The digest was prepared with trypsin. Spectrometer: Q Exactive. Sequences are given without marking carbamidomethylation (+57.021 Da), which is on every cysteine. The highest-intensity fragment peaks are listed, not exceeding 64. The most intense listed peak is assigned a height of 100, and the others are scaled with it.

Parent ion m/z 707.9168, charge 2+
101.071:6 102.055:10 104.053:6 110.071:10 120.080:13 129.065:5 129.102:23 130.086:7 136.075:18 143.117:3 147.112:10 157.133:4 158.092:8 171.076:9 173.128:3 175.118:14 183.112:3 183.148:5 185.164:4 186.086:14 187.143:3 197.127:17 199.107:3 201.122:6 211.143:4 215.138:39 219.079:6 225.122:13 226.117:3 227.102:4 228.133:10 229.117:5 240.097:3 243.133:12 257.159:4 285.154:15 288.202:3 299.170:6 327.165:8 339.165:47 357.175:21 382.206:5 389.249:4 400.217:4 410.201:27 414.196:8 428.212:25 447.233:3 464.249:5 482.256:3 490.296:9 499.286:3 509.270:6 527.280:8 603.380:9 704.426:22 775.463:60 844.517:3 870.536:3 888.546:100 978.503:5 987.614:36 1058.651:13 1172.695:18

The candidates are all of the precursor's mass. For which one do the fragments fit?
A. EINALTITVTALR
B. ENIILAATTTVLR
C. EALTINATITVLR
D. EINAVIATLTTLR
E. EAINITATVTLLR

D
The matched b and y ions number 8 for A, 4 for B, 2 for C, 15 for D and 4 for E.

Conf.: 99%
Peaks accounted for: [(175.118, "y1 +R"), (288.202, "y2 +L"), (389.249, "y3 +T"), (490.296, "y4 +T"), (603.380, "y5 +L"), (704.426, "y6 +T"), (775.463, "y7 +A"), (888.546, "y8 +I"), (987.614, "y9 +V"), (1058.651, "y10 +A"), (1172.695, "y11 +N"), (243.133, "b2 +EI"), (357.175, "b3 +N"), (428.212, "b4 +A"), (527.280, "b5 +V"), (158.092, "y1-NH3"), (870.536, "y8-H2O"), (225.122, "b2-H2O"), (339.165, "b3-H2O"), (410.201, "b4-H2O"), (509.270, "b5-H2O"), (102.055, "a1"), (215.138, "a2"), (400.217, "a4"), (499.286, "a5"), (186.086, "internal-NA"), (228.133, "internal-IN"), (285.154, "internal-NAV"), (299.170, "internal-INA")]